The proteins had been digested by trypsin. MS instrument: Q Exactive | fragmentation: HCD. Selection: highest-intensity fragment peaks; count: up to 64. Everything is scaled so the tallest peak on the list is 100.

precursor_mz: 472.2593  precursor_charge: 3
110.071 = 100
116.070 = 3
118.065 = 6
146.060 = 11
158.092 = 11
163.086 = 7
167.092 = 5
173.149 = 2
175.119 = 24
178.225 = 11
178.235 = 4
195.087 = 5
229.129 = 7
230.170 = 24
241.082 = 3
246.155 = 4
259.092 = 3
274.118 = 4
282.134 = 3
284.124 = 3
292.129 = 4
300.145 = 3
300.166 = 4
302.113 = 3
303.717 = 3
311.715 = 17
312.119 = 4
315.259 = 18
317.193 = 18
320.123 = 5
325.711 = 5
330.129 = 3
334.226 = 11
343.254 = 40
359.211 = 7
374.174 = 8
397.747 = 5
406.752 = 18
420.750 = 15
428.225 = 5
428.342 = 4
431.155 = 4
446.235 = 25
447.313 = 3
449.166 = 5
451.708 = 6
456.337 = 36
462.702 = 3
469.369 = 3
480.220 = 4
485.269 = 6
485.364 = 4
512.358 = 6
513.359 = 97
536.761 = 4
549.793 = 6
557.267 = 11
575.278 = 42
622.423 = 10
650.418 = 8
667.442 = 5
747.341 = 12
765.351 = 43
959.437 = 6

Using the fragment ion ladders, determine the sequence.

The precursor sits at m/z 472.2593 with charge 3+, so the neutral mass is 1413.756 Da.

Stepping through the y ions from the C-terminus, beginning from water plus a proton (19.018):
y1 175.119: +156.101 = R
y2 246.155: +71.036 = A
y3 317.193: +71.038 = A
y4 446.235: +129.042 = E
y5 575.278: +129.043 = E
y6 765.351: +190.073 = W(+3.99)
y8 959.437: +194.086 = a gap that fits G + H, or P + P (order open)
Step from the last y ion to MH+: 455.33 = perhaps L/I + L/I, after taking off the terminal +229.16

b series, N-terminal residue first, counted from a proton (1.007):
b1 343.254: +342.247 = L/I with the terminal +229.16
b2 456.337: +113.083 = L/I
b3 513.359: +57.022 = G
b4 650.418: +137.059 = H

This spectrum was matched to [TMT6plex]-LLGHW[Trp->Kynurenin]EEAAR, which has a computed mass of 1413.757 Da. The ladders do not distinguish L from I.

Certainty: 90%
Peak annotations: immonium H 110.071, b(3) 513.359, y(6) 765.351, y(5) 575.278, b(1) 343.254, b(2) 456.337, y(4) 446.235, intact tag 230.170, y(1) 175.119, a(1) 315.259, y(3) 317.193, b(5)++ 420.750, y(6)-H2O 747.341, y(1)-NH3 158.092, y(5)-H2O 557.267, a(4) 622.423, b(4) 650.418, y(6)-H2O++ 374.174, y(2)-NH3 229.129, b(7)++ 549.793, y(8) 959.437, b(6)++ 485.269, y(7)++ 451.708, y(4)-H2O 428.225, W[Trp->Kynurenin]E internal 320.123, W[Trp->Kynurenin]EE internal 449.166, b(4)++ 325.711, GH internal 195.087, GH-CO internal 167.092, y(2) 246.155, a(2) 428.342, a(3) 485.364, y(8)++ 480.220, EEA-H2O internal 312.119, y(3)-NH3 300.166, W[Trp->Kynurenin]E-CO internal 292.129, y(9)++ 536.761, W[Trp->Kynurenin]EE-H2O internal 431.155, EE internal 259.092, EEA internal 330.129, EE-H2O internal 241.082, W[Trp->Kynurenin]E-H2O internal 302.113